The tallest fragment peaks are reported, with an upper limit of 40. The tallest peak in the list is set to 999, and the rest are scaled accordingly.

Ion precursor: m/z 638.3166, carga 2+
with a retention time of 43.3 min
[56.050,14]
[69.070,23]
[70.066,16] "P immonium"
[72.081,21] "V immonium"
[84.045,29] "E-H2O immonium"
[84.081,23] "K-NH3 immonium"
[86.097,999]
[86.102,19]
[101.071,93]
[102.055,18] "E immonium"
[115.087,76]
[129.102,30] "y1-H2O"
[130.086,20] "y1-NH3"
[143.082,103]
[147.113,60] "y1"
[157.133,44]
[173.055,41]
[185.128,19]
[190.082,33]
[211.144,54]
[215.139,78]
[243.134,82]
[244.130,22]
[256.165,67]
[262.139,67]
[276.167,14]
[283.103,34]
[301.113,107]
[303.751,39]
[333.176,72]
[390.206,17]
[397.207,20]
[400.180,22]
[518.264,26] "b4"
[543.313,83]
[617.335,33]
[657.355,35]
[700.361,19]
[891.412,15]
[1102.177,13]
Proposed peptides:
1) KYPEAYDVYK (prob. 0.60)

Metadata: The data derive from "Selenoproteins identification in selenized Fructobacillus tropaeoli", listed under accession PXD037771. organism=Fructobacillus tropaeoli. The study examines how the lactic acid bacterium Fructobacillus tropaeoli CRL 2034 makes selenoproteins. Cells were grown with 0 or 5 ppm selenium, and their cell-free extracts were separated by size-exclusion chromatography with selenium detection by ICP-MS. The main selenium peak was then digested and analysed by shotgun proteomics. Experimental condition: strain: CRL 2034; material: cell-free extract; medium: MRSf; time: 24 h growth; extract: size-exclusion chromatography selenium peak fraction, trypsin digest. Proteins were cut into peptides with trypsin. Mass spectrometer: Q Exactive HF. Fragmentation method: HCD.